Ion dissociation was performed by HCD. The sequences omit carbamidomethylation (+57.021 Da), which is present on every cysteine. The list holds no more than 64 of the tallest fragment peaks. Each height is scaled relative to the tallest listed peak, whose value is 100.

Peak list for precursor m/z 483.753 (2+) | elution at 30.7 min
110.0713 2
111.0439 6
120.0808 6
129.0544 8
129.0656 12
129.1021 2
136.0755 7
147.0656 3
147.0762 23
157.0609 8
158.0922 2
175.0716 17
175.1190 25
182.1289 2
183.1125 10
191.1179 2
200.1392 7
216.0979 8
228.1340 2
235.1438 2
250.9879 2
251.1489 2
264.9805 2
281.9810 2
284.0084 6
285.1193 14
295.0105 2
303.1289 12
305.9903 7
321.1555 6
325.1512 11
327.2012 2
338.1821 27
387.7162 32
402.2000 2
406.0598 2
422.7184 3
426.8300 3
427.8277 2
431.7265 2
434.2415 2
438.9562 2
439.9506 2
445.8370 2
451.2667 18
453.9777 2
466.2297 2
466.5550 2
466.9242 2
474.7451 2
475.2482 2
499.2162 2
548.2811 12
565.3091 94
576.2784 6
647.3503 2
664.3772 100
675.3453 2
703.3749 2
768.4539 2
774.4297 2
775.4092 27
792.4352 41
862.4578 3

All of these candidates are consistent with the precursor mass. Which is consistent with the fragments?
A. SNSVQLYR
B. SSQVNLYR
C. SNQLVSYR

It's B: SSQVNLYR.

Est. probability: 99%
Marked peaks: 664.3772 (y5), 565.3091 (y4), 792.4352 (y6), 775.4092 (y6-17), 338.1821 (y2), 175.1190 (y1), 147.0762 (a2), 451.2667 (y3), 175.0716 (b2), 285.1193 (b3-18), 548.2811 (y4-17), 303.1289 (b3), 216.0979 (internal SQ), 157.0609 (b2-18), 136.0755 (Imm-Y), 200.1392 (internal QV-28), 321.1555 (y2-17), 647.3503 (y5-17), 228.1340 (internal QV), 475.2482 (precursor-18^2+ isotope), 474.7451 (precursor-18^2+), 499.2162 (b5-17), 327.2012 (internal VNL), 402.2000 (b4), 434.2415 (y3-17), 158.0922 (y1-17), 431.7265 (y7-17^2+)